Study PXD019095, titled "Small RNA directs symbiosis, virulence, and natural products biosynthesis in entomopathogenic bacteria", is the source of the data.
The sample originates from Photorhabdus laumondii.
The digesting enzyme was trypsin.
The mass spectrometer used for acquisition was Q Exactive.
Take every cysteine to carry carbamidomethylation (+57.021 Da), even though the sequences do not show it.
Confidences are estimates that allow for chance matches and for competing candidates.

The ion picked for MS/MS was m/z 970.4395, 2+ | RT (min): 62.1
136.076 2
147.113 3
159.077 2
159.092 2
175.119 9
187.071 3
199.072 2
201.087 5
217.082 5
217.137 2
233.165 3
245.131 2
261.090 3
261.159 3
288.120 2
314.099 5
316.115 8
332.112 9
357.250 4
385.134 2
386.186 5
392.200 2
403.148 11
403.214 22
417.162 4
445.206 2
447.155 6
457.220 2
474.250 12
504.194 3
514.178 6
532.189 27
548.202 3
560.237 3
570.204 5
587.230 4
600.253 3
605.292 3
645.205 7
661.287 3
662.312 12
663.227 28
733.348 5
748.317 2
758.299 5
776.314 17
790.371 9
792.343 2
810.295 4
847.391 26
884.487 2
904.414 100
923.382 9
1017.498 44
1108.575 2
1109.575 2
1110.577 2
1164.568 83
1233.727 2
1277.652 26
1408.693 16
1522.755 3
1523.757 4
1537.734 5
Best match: DTDAEMIFIGGGAGMAPMR - 99%
PTMs: none
Precursor error: +0.3 ppm
Share of listed intensity explained: 90%
Species: Photorhabdus laumondii
Neutral mass: 1938.864 Da
Matched peaks: y1 (175.12) | y3 (403.21) | y4 (474.25) | y5 (605.29) | y6 (662.31) | y7 (733.35) | y8 (790.37) | y9 (847.39) | y10 (904.41) | y11 (1017.50) | y12 (1164.57) | y13 (1277.65) | y14 (1408.69) | y15 (1537.73) | b2 (217.08) | b3 (332.11) | b4 (403.15) | b5 (532.19) | b6 (663.23) | b7 (776.31) | b8 (923.38) | y3-NH3 (386.19) | y4-NH3 (457.22) | b2-H2O (199.07) | b3-H2O (314.10) | b4-H2O (385.13) | b5-H2O (514.18) | b7-H2O (758.30) | a5 (504.19) | a7 (748.32) | internal DA-CO (159.08) | internal DA (187.07) | internal AE (201.09) | internal MI-CO (217.14) | internal IF-CO (233.17) | internal MI (245.13) | internal EM (261.09) | internal IF (261.16) | internal TDA (288.12) | internal DAE (316.12) | internal MIF (392.20) | internal TDAE (417.16) | internal AEMI (445.21) | internal DAEM (447.16)